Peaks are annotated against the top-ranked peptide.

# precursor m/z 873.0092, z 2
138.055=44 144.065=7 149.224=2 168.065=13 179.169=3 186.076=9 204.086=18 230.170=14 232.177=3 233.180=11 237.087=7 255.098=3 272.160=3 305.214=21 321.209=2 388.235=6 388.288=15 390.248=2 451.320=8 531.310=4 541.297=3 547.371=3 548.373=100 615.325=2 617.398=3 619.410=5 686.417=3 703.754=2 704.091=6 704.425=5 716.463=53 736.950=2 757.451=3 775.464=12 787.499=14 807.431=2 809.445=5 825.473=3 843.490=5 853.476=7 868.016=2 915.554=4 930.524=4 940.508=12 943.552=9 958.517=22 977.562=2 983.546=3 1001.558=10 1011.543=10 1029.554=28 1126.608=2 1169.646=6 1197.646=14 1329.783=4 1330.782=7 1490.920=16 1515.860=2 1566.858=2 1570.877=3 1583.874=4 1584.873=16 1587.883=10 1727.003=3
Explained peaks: 237.09 is b(2)-H2O+; 255.10 is b(2)+; 305.21 is whole tag; 451.32 is y(1)+; 548.37 is y(2)+; 617.40 is internal PSK(+304.21); 619.41 is y(3)+; 704.43 is internal PSK(+304.21)S; 716.46 is y(4)+; 775.46 is internal PSK(+304.21)SA; 787.50 is y(5)+; 853.48 is b(5)-H2O+; 930.52 is a(6)+; 940.51 is b(6)-H2O+; 958.52 is b(6)+; 1001.56 is a(7)+; 1011.54 is b(7)-H2O+; 1029.55 is b(7)+; 1126.61 is b(8)+; 1169.65 is a(9)+; 1197.65 is b(9)+; 1490.92 is y(9)+
Putative peptide: (+42.01)-PDPSK(+304.21)SAPAPK(+304.21)
Probability correct: 99%
Formula: C66[13C]14H131N15[15N]4O23
Theoretical neutral mass: 1744.0016 Da
Precursor error: +1.3 ppm
Matched intensity: 58%
Bond coverage: 6 of 10
Protein match: Histone H2B type 3-B (H2bc26, Q8CGP0)
Precursor neutral mass: 1744.004 Da
Order not fixed by the main ion series: P1-D2, P3-S6

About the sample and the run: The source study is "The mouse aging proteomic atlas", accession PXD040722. The origin of the sample is Mus musculus. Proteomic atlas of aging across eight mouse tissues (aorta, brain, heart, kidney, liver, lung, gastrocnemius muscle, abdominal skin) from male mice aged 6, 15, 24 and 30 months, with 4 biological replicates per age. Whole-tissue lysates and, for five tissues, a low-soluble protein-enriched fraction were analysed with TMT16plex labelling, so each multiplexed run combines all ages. Recorded for this sample: strain: C57BL/6J; genotype: wild type; mixed in run: ages 6, 15, 24 and 30 months. Peptides were generated by digestion with trypsin. The spectra were recorded on Orbitrap Fusion Lumos.